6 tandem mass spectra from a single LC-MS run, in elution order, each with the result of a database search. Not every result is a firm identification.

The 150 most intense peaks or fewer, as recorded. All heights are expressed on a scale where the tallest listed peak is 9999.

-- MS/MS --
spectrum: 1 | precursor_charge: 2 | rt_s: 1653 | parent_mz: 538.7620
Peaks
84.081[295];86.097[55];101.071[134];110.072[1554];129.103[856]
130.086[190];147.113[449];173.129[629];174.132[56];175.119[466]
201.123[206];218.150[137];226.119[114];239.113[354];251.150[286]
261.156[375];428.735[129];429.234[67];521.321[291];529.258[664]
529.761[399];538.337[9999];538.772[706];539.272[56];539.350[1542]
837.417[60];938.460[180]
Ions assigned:
y1+ +K 147.11
y2+ +N 261.16
y7+ 837.42
y8+ +T 938.46
b2+ +HT 239.11
y1-H2O+ 129.10
y1-NH3+ 130.09
prec-H2O++ 529.26
imm K-NH3 84.08
imm L/I 86.10
imm H 110.07
prec-H2O++ isotope 529.76
Likeliest peptide: HTTC[Carbamidomethyl]TTLNK at M+1 99%
Explained intensity: 27%
Bonds covered: 4 of 8
Order not fixed by the main ion series: T3-L7

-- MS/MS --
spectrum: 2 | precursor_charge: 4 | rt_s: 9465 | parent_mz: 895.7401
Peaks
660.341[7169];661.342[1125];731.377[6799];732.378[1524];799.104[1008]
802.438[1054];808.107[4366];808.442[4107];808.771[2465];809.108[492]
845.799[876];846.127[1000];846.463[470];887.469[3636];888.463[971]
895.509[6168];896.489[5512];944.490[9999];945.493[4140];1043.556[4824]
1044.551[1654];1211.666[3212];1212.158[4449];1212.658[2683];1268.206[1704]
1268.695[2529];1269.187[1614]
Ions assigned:
y8+ 660.34
y9+ +A 731.38
y11+ +GV 887.47
y12+ +G 944.49
y13+ +V 1043.56
b25++ 1211.67
b25+++ 808.11
b26++ +I 1268.21
b26+++ 845.80
y8+ isotope 661.34
y9+ isotope 732.38
b25+++ isotope 808.44
b25+++ 2nd isotope 808.77
b25+++ 3rd isotope 809.11
b26+++ isotope 846.13
b26+++ 2nd isotope 846.46
y12+ isotope 945.49
y13+ isotope 1044.55
b25++ isotope 1212.16
b25++ 2nd isotope 1212.66
Likeliest peptide: MGTIESLRPVKIEGTKTPIGGGAGAIVGGVAGSAVGGGR at M+2 60% / another sequence or form 40%

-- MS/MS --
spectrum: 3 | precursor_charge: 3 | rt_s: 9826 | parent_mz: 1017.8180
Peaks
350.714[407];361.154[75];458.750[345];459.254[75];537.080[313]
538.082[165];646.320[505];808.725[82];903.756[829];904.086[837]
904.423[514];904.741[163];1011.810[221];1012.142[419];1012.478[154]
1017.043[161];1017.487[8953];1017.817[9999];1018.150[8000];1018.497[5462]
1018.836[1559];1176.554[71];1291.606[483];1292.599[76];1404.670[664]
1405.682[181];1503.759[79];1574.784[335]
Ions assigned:
y5++ 350.71
y7++ +TD 458.75
y10++ +YPD 646.32
y22+++ 903.76
prec-NH3+++ 1011.81
prec+++ 1017.49
y7++ isotope 459.25
y22+++ isotope 904.09
y22+++ 2nd isotope 904.42
prec-NH3+++ isotope 1012.14
prec-NH3+++ 2nd isotope 1012.48
prec+++ isotope 1017.82
prec+++ 2nd isotope 1018.15
Likeliest peptide: LIDGNDEDLERFVNEYPDTDRQQLR at M+1 50% / another sequence or form 50%

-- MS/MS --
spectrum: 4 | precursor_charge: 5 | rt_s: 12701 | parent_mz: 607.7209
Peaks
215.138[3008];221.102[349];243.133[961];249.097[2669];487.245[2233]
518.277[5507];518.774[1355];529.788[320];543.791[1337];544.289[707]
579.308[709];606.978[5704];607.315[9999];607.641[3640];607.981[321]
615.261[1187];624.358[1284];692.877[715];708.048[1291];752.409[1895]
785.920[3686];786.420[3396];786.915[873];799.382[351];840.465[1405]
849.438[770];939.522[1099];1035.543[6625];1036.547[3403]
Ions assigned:
y5+ 624.36
y6+ +Q 752.41
y8+ +PW 1035.54
y8++ 518.28
b2+ +LE 243.13
b6+ 615.26
b8+ +IA 799.38
a2+ 215.14
prec^5 607.32
y8+ isotope 1036.55
Likeliest peptide: LEAGDEIAISALEHHANLLPWQQLAHR at M+2 60% / another sequence or form 40%

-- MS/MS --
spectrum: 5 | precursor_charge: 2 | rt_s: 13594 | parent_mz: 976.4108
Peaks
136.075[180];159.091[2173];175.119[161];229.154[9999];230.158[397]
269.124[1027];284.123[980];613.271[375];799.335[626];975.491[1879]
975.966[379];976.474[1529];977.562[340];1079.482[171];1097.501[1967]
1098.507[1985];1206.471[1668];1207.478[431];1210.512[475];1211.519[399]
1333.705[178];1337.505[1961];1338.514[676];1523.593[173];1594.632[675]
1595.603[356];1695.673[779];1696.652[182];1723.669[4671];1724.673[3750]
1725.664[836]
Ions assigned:
y2+ +PI 229.15
b5+ 613.27
b7+ +AD 799.34
b10+ +EYD 1206.47
b11+ +M 1337.51
b12+ +W 1523.59
b13+ +A 1594.63
b14+ +E 1723.67
a14+ 1695.67
imm Y 136.08
imm W 159.09
y2+ isotope 230.16
b10+ isotope 1207.48
b11+ isotope 1338.51
b14+ isotope 1724.67
b14+ 2nd isotope 1725.66
Likeliest peptide: C[Pyro-carbamidomethyl]RVVDADEYDMWAEPI 35% / another sequence or form 65%

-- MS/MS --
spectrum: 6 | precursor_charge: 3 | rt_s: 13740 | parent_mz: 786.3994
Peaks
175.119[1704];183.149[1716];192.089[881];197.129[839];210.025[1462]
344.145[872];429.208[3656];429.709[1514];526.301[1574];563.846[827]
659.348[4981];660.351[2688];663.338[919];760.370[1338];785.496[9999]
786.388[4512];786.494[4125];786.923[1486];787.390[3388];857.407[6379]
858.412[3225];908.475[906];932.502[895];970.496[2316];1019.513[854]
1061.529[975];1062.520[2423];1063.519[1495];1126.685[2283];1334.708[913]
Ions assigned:
y1+ +R 175.12
y5+ 659.35
b7+ 760.37
b8++ +P 429.21
b8++ isotope 429.71
y5+ isotope 660.35
Likeliest peptide: IDHHGVTPVIGVEHFGRC[Carbamidomethyl]PAR at M+3 55% / QDAARHRDALSEITDYLGLGR 15% / another sequence or form 30%

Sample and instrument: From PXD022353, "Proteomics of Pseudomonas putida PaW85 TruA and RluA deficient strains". The sample was obtained from Pseudomonas putida KT2440. Sample conditions: strain: PaW85 (KT2440 isogenic); material: whole cells; genotype: wild type; medium: M9 glucose + casamino acids; time: mid-log phase. Enzyme: trypsin. Measurements were performed with LTQ Orbitrap XL as the instrument.